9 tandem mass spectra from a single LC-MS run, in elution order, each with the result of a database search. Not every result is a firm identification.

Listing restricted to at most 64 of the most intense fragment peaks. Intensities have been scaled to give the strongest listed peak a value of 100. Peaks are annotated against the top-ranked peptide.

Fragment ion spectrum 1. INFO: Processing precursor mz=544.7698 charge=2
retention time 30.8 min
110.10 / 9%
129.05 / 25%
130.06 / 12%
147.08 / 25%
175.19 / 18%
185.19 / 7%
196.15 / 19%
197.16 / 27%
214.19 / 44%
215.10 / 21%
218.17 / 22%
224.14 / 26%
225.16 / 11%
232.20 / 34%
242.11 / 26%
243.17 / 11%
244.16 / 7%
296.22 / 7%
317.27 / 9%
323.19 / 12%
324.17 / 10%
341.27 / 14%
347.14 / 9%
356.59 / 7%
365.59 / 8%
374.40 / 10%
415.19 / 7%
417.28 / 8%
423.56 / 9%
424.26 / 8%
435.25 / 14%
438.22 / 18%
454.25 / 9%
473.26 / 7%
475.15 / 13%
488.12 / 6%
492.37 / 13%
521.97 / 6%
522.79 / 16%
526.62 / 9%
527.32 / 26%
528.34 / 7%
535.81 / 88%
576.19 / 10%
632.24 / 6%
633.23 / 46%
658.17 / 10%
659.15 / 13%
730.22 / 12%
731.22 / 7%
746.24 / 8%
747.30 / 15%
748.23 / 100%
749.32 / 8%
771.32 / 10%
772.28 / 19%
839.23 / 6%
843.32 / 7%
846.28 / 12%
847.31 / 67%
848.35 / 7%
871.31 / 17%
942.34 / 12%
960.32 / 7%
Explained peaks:
m/z 175.19: y1 +R
m/z 232.20: y2 +G
m/z 347.14: y3 +D
m/z 475.15: y4 +Q
m/z 576.19: y5 +T
m/z 633.23: y6 +G
m/z 317.27: y6²⁺
m/z 748.23: y7 +N[Deamidated]
m/z 847.31: y8 +V
m/z 424.26: y8²⁺
m/z 960.32: y9 +L
m/z 242.11: b2 +QL
m/z 341.27: b3 +V
m/z 730.22: y7-H2O
m/z 365.59: y7-H2O²⁺
m/z 415.19: y8-H2O²⁺
m/z 942.34: y9-H2O
m/z 224.14: b2-H2O
m/z 323.19: b3-H2O
m/z 438.22: b4-H2O
m/z 839.23: b8-H2O
m/z 214.19: a2
m/z 535.81: prec-H2O²⁺
m/z 749.32: y7 isotope
m/z 848.35: y8 isotope
Likeliest peptide: QLVN[Deamidated]GTQDGR
Confidence in the match: 99%
Alternative assignments: none
Formula: C43H73N15O18
Theoretical neutral mass: 1087.5258 Da
Precursor mass error: -0.7 ppm
Backbone bonds with an ion: 9 of 9

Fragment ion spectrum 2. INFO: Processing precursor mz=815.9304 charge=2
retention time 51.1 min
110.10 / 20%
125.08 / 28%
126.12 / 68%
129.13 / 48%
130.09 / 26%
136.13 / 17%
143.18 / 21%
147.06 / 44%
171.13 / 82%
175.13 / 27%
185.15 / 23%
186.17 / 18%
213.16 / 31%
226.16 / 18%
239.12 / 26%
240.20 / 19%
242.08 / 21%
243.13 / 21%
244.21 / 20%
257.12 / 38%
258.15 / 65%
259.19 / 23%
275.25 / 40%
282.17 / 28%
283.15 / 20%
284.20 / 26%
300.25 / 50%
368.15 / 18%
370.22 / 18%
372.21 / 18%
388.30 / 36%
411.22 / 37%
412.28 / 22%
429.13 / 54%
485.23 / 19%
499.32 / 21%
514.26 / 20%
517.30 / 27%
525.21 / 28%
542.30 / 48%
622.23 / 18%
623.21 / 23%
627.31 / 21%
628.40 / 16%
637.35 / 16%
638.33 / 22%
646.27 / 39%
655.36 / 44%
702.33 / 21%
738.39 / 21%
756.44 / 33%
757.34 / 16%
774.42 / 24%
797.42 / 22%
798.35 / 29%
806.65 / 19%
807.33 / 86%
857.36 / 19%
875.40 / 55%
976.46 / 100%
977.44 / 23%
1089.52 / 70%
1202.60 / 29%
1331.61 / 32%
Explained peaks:
m/z 147.06: y1 +K
m/z 275.25: y2 +Q
m/z 388.30: y3 +L
m/z 517.30: y4 +E
m/z 646.27: y5 +E
m/z 774.42: y6 +Q
m/z 875.40: y7 +T
m/z 976.46: y8 +T
m/z 1089.52: y9 +L
m/z 1202.60: y10 +L
m/z 1331.61: y11 +E
m/z 171.13: b1 +[Acetyl]-K
m/z 300.25: b2 +E
m/z 429.13: b3 +E
m/z 542.30: b4 +L
m/z 655.36: b5 +L
m/z 756.44: b6 +T
m/z 622.23: b10²⁺
m/z 129.13: y1-H2O
m/z 257.12: y2-H2O
m/z 258.15: y2-NH3
m/z 370.22: y3-H2O
m/z 499.32: y4-H2O
m/z 282.17: b2-H2O
m/z 411.22: b3-H2O
m/z 525.21: b4-NH3
m/z 637.35: b5-H2O
m/z 638.33: b5-NH3
m/z 738.39: b6-H2O
m/z 143.18: a1
m/z 514.26: a4
m/z 627.31: a5
m/z 857.36: b7 or y7-H2O
m/z 807.33: prec-H2O²⁺
m/z 977.44: y8 isotope
Likeliest peptide: [Acetyl]-KEELLTTQEELQK
Confidence in the match: 90%
Alternative assignments: none
Formula: C70H119N17O27
Theoretical neutral mass: 1629.8461 Da
Precursor mass error: +0.1 ppm
Backbone bonds with an ion: 12 of 12

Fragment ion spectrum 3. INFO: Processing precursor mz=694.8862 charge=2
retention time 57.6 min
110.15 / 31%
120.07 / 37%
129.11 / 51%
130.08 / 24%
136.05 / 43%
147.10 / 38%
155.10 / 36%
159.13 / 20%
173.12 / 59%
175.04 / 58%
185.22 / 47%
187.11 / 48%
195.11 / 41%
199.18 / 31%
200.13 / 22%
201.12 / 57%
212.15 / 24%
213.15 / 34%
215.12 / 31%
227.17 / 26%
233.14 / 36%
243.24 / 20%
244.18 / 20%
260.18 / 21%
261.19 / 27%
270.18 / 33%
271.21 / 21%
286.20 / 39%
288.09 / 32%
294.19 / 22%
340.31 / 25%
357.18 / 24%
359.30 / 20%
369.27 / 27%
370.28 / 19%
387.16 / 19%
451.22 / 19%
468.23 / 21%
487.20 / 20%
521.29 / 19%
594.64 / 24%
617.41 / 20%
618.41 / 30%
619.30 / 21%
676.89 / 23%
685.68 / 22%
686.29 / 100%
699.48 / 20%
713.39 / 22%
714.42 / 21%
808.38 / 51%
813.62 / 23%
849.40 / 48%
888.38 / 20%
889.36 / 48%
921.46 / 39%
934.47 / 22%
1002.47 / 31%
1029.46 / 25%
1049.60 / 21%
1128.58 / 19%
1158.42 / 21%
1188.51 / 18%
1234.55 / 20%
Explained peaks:
m/z 175.04: y1 +R
m/z 288.09: y2 +L
m/z 487.20: y4 +AQ
m/z 808.38: y7 +SSF
m/z 921.46: y8 +L
m/z 1049.60: y9 +Q
m/z 1234.55: y11 +GQ
m/z 155.10: b1 +[Delta:H(2)C(2)]-K
m/z 212.15: b2 +G
m/z 468.23: b4 +QQ
m/z 270.18: y2-H2O
m/z 195.11: b2-NH3
m/z 451.22: b4-NH3
m/z 686.29: prec-H2O²⁺
m/z 120.07: imm(F)
Likeliest peptide: [Delta:H(2)C(2)]-KGQQLSSFAQLR
Confidence in the match: 75%
Alternative assignments: none

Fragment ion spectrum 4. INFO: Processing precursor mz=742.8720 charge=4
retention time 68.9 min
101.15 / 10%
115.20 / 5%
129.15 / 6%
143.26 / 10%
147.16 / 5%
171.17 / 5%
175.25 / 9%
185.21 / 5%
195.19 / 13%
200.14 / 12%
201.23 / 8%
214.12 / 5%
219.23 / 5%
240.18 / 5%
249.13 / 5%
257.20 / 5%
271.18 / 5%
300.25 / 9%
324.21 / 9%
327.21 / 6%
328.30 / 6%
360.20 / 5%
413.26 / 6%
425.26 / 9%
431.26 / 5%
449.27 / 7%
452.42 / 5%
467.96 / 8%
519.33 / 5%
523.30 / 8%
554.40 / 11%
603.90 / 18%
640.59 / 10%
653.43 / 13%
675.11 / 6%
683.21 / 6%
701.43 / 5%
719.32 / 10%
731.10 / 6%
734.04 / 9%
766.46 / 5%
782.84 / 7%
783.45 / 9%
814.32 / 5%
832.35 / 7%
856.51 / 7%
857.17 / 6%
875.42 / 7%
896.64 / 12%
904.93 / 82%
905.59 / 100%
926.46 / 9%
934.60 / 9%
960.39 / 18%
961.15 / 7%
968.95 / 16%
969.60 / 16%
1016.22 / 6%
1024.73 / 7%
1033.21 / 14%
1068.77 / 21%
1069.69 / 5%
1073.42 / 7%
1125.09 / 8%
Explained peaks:
m/z 175.25: y1 +R
m/z 425.26: y3 +HI
m/z 554.40: y4 +E
m/z 653.43: y5 +V
m/z 327.21: y5²⁺
m/z 766.46: y6 +L
m/z 934.60: y8 +PA
m/z 467.96: y8²⁺
m/z 675.11: y11²⁺ +REE
m/z 856.51: y14²⁺ +FSE
m/z 904.93: y15²⁺ +P
m/z 603.90: y15³⁺
m/z 968.95: y16²⁺ +Q
m/z 1033.21: y17²⁺ +Q
m/z 1068.77: y18²⁺ +A
m/z 1125.09: y19²⁺ +I
m/z 143.26: b2 +AA
m/z 519.33: b5 +QTM[Oxidation]
m/z 719.32: b7 +AE
m/z 832.35: b8 +I
m/z 701.43: b7-H2O
m/z 115.20: a2
Likeliest peptide: AAQTM[Oxidation]AEIAQQPFSEREEPALVEHIR picked at isotope +1
Confidence in the match: 99%
Alternative assignments: none
Formula: C127H203N37O43S
Theoretical neutral mass: 2966.4556 Da
Backbone bonds with an ion: 15 of 25

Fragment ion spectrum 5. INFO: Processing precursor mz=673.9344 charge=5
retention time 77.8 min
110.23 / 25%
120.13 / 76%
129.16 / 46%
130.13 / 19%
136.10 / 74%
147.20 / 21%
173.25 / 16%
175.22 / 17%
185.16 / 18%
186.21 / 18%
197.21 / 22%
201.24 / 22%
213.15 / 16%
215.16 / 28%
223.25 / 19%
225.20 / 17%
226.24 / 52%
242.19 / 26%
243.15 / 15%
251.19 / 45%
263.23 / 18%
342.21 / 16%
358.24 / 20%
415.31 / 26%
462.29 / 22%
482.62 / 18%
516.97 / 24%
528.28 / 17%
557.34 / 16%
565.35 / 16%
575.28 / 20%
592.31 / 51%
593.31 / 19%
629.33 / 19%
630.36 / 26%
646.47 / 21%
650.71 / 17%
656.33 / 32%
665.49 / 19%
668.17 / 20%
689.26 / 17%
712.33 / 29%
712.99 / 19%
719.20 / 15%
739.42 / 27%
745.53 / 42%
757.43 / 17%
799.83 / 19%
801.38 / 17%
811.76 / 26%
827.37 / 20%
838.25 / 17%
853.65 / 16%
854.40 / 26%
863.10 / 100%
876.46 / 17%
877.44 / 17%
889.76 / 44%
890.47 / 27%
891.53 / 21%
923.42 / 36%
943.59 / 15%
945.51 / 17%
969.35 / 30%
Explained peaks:
m/z 147.20: y1 +K
m/z 358.24: y4 +PGG
m/z 415.31: y5 +G
m/z 528.28: y6 +L
m/z 863.10: y17²⁺
m/z 745.53: y22³⁺
m/z 251.19: b2 +HL
m/z 592.31: b5 +PDE
m/z 739.42: b6 +F
m/z 854.40: b7 +D
m/z 969.35: b8 +D
m/z 129.16: y1-H2O
m/z 223.25: a2 or b4-H2O²⁺
m/z 120.13: imm(F)
m/z 136.10: imm(Y)
m/z 593.31: b5 isotope
Likeliest peptide: HLPDEFDDYVANPKPN[Deamidated]GYQSIHTVVLGPGGK
Confidence in the match: 65%
Alternative assignments: HLPDEFDDYVANPKPNGYQ[Deamidated]SIHTVVLGPGGK, probability 15%

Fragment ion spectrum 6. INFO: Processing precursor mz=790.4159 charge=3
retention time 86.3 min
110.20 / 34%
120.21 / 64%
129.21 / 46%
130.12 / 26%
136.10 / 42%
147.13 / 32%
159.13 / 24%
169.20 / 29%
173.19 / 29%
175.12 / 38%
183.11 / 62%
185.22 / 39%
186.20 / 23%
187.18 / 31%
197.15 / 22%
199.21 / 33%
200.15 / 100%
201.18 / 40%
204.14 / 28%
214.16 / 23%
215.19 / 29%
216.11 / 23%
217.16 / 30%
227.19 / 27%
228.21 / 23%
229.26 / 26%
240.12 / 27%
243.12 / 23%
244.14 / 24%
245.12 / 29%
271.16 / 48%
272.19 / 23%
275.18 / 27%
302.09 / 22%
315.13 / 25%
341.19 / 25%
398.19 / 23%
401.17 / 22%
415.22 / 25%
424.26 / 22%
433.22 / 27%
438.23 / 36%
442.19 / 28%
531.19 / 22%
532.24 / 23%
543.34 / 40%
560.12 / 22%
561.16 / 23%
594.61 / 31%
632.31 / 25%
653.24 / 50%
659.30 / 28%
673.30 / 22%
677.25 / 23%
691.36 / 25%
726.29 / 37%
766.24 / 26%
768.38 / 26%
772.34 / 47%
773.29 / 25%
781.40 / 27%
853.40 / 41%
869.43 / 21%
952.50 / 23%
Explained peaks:
m/z 147.13: y1 +K
m/z 204.14: y2 +G
m/z 275.18: y3 +A
m/z 438.23: y4 +Y
m/z 653.24: y6 +SQ
m/z 853.40: y8 +SL
m/z 952.50: y9 +V
m/z 869.43: y16²⁺
m/z 200.15: b2 +AQ
m/z 271.16: b3 +A
m/z 632.31: b6 +FTL
m/z 129.21: y1-H2O
m/z 183.11: b2-NH3
m/z 401.17: b4-NH3
m/z 243.12: a3
m/z 120.21: imm(F)
m/z 136.10: imm(Y)
Likeliest peptide: AQAFTLVAK[Carbamidomethyl]DLSDVSLSQYAGK
Confidence in the match: 65%
Alternative assignments: none

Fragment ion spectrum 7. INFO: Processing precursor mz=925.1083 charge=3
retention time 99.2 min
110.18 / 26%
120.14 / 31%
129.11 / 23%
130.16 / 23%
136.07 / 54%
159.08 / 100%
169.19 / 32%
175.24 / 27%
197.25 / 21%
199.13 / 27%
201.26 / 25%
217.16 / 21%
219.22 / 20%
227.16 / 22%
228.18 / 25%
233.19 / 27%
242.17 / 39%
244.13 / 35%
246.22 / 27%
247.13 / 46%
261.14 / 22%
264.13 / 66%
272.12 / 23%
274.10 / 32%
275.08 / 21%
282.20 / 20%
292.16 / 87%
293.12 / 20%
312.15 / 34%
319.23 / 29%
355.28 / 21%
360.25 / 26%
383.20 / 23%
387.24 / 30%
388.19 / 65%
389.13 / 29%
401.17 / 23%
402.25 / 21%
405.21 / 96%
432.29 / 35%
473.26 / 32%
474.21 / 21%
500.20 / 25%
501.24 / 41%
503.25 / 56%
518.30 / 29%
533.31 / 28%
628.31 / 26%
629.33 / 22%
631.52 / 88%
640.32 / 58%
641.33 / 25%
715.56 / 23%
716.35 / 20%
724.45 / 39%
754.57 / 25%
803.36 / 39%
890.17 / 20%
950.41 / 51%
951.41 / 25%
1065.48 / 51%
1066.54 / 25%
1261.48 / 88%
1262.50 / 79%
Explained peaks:
m/z 175.24: y1 +R
m/z 319.23: y3 +SG
m/z 432.29: y4 +L
m/z 503.25: y5 +A
m/z 640.32: y6 +H
m/z 803.36: y7 +Y
m/z 950.41: y8 +F
m/z 1065.48: y9 +D
m/z 533.31: y9²⁺
m/z 1261.48: y11 +PV
m/z 631.52: y11²⁺
m/z 724.45: y12²⁺ +W
m/z 292.16: b2 +QY
m/z 405.21: b3 +L
m/z 518.30: b4 +L
m/z 715.56: y12-H2O²⁺
m/z 274.10: b2-H2O
m/z 387.24: b3-H2O
m/z 388.19: b3-NH3
m/z 500.20: b4-H2O
m/z 501.24: b4-NH3
m/z 628.31: b5-H2O
m/z 264.13: a2
m/z 110.18: imm(H)
m/z 120.14: imm(F)
m/z 136.07: imm(Y)
m/z 159.08: imm(W)
m/z 641.33: y6 isotope
m/z 951.41: y8 isotope
m/z 1066.54: y9 isotope
m/z 1262.50: y11 isotope
Likeliest peptide: QYLLQYNEGSEWPVDFYHALSGR picked at isotope +1
Confidence in the match: 99%
Alternative assignments: none
Formula: C128H178N32O38
Theoretical neutral mass: 2771.2980 Da
Backbone bonds with an ion: 13 of 22

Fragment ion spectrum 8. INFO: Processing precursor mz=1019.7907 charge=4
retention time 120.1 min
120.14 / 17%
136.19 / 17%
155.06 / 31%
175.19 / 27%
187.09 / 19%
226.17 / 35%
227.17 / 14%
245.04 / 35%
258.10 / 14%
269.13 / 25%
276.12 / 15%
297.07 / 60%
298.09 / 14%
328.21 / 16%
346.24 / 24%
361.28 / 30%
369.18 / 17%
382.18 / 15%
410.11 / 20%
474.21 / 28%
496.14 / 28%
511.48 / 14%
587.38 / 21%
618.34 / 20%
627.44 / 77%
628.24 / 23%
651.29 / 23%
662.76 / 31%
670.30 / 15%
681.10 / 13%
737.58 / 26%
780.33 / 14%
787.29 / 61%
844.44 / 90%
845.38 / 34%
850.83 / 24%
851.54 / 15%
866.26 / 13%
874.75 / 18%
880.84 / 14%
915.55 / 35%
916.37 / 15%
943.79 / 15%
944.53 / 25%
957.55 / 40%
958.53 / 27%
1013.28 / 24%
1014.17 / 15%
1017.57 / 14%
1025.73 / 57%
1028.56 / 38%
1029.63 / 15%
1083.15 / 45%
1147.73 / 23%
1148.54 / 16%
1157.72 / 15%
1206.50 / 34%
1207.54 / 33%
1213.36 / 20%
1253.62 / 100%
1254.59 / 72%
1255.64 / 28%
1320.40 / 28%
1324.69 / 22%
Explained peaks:
m/z 175.19: y1 +R
m/z 361.28: y3 +SV
m/z 474.21: y4 +L
m/z 587.38: y5 +L
m/z 787.29: y7 +SL
m/z 844.44: y8 +G
m/z 957.55: y9 +L
m/z 1028.56: y10 +A
m/z 1253.62: y13 +PGA
m/z 627.44: y13²⁺
m/z 1324.69: y14 +A
m/z 662.76: y14²⁺
m/z 410.11: b3 +[Delta:H(2)C(2)]-RLN
m/z 670.30: b5 +LF
m/z 1206.50: b10
m/z 681.10: b12²⁺ +PG
m/z 737.58: b13²⁺ +I
m/z 850.83: b15²⁺ +VQ
m/z 915.55: b16²⁺ +E
m/z 1025.73: b18²⁺ +GY
m/z 1083.15: b19²⁺ +D
m/z 1147.73: b20²⁺ +E
m/z 1320.40: b23²⁺ +TDE
m/z 780.33: b6-H2O
m/z 155.06: a1
m/z 382.18: a3
m/z 120.14: imm(F)
m/z 136.19: imm(Y)
m/z 845.38: y8 isotope
m/z 958.53: y9 isotope
m/z 1029.63: y10 isotope
m/z 1207.54: b10 isotope
m/z 1254.59: y13 isotope
Likeliest peptide: [Delta:H(2)C(2)]-RLNLFQLSAHPGIVQEGYDETDEIAPGAALGSLLLSVR
Confidence in the match: 30%
Alternative assignments: none

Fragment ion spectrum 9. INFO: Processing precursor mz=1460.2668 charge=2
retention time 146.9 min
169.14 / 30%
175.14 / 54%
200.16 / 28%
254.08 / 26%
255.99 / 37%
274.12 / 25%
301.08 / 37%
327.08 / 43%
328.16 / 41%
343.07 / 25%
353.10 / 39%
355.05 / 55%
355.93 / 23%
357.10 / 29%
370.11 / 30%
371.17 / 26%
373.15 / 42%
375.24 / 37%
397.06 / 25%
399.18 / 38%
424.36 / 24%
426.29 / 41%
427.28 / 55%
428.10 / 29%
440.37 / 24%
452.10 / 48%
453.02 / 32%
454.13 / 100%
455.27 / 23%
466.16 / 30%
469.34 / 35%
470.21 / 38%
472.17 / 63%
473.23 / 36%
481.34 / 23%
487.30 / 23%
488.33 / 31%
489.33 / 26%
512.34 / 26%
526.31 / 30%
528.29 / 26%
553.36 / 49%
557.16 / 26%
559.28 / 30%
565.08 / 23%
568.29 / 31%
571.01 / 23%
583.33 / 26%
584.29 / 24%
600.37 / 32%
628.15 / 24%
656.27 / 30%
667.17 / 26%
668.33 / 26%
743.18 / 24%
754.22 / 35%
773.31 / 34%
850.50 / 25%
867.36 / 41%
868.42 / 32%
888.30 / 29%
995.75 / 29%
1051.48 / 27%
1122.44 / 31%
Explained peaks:
m/z 175.14: y1 +R
m/z 375.24: y3 +AE
m/z 488.33: y4 +I
m/z 559.28: y5 +A
m/z 773.31: y7 +VD
m/z 1051.48: y9 +YD
m/z 1122.44: y10 +A
m/z 200.16: b2 +QA
m/z 301.08: b3 +T
m/z 487.30: b5 +SV
m/z 600.37: b6 +I
m/z 656.27: y6-H2O
m/z 370.11: b4-H2O
m/z 469.34: b5-H2O
m/z 470.21: b5-NH3
m/z 583.33: b6-NH3
Likeliest peptide: QATSVINGIEADVVTLALAYDVDAIAER picked at isotope +2
Confidence in the match: 90%
Alternative assignments: none
Formula: C127H209N33O45
Theoretical neutral mass: 2916.5080 Da
Backbone bonds with an ion: 11 of 27

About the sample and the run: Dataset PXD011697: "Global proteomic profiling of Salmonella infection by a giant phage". The sample was taken from Salmonella phage SPN3US. Recorded for this sample: material: cells; medium: M9CA medium with glucose. Protease: trypsin. Source instrument: Orbitrap Fusion Lumos. Fragment m/z values are accurate only to about 0.5.